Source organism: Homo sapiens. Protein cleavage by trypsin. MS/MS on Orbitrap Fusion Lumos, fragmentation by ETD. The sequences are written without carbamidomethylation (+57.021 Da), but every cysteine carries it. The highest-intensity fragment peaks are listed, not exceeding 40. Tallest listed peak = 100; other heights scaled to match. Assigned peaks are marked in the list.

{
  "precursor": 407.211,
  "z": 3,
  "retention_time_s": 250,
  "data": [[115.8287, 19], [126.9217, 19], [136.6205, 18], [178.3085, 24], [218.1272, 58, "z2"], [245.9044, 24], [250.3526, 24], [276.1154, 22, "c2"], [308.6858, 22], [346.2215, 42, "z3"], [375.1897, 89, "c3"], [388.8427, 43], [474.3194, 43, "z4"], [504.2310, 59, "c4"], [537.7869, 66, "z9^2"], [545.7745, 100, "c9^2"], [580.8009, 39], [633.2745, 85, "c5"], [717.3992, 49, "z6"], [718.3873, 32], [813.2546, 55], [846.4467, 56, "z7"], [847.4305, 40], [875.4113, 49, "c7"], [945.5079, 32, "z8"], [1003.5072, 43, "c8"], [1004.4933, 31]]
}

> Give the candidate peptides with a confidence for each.
EEVEENKKSK [secure, 99%]

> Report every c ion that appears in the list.
c2, c3, c4, c5, c7, c8 and c9.

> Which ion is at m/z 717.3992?
At m/z 717.3992: z6, corresponding to the last 6 residues (ENKKSK), charge 1+.

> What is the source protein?
Bromodomain-containing protein 4 (BRD4, O60885), residues 555 to 564.